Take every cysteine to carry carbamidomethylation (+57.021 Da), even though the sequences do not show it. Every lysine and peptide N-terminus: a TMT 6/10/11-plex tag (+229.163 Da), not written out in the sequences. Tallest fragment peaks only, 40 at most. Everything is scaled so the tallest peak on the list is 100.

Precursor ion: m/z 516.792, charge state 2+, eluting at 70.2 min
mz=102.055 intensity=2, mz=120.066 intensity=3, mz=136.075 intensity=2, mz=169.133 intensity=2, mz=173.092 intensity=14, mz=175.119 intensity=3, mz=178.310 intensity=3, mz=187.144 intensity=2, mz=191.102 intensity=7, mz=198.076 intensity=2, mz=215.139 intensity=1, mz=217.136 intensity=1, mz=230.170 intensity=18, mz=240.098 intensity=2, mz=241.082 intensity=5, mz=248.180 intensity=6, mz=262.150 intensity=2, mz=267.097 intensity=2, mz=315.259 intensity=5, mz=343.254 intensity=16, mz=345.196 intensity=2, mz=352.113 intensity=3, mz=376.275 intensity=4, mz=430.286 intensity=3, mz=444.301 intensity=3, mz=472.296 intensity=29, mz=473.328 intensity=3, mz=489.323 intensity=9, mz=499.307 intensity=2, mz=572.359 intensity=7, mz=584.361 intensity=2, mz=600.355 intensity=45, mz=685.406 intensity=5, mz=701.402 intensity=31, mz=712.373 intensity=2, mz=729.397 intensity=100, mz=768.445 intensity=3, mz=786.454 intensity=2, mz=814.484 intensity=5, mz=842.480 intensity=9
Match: LEQEIAT
Estimated confidence: 99%
Modifications: only the fixed ones | Elemental formula: C42[13C]4H78N9[15N]O16 | Monoisotopic mass: 1031.5702 Da | Share of listed intensity explained: 81% | Backbone bonds with an ion: 6 of 6 | Specificity: one end was not made by the enzyme | Order taken from the database: none
What each peak is: 729.40 = b4, 600.36 = b3, 701.40 = a4, 472.30 = b2, 230.17 = intact tag, 343.25 = b1, 173.09 = y2-H2O, 842.48 = b5, 572.36 = a3, 191.10 = y2, 315.26 = a1, 814.48 = a5, 120.07 = y1, 444.30 = a2, 712.37 = b4-NH3, 102.06 = y1-H2O

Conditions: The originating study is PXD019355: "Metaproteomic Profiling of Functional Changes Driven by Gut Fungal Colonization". This sample is of Mus musculus origin. Sample conditions: material: jejunal tissue. The proteins underwent trypsin digestion. Which instrument and fragmentation? Orbitrap Fusion Lumos and HCD.